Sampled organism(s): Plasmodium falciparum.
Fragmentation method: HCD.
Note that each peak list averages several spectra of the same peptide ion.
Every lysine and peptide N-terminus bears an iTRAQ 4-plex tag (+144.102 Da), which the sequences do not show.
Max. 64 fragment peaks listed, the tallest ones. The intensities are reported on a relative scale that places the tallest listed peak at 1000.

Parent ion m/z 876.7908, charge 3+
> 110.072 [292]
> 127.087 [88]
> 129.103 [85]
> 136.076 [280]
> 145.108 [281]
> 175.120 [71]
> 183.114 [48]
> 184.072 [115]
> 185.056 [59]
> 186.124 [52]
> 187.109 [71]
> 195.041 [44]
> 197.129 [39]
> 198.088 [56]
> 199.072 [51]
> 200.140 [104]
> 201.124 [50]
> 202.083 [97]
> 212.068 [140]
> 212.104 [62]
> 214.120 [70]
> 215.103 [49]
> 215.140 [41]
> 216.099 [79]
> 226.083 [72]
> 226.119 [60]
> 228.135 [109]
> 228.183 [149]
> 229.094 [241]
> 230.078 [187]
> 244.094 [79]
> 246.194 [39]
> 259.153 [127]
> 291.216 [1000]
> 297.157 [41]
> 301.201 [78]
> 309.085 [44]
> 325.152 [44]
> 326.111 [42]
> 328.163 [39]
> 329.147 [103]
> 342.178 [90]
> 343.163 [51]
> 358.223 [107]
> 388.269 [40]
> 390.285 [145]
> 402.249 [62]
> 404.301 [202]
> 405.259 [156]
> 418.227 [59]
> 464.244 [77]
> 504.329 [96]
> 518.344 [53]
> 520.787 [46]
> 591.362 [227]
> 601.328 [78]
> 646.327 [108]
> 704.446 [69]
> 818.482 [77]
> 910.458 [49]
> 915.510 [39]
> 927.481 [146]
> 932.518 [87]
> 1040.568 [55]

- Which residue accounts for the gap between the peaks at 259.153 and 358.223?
  Taking the difference yields 99.070, in agreement with valine (V), residue mass 99.068.

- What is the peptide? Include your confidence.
  1. NVQNVNNINDVNDVNNLSNVK (prob. 99%)

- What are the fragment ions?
  291.216: y1+ +K
390.285: y2+ +V
504.329: y3+ +N
591.362: y4+ +S
704.446: y5+ +L
818.482: y6+ +N
259.153: b1+ +N
358.223: b2+ +V
927.481: b7+
1040.568: b8+ +I
915.510: y7-NH3+
910.458: b7-NH3+
328.163: internal-NVN
329.147: internal-NDV
342.178: internal-VQN
343.163: internal-IND
145.108: cleaved tag

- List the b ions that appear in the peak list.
  b1, b2, b7 and b8.

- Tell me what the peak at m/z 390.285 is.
  For m/z 390.285, the assignment is y2+: the last 2 residues (VK), charge 1+.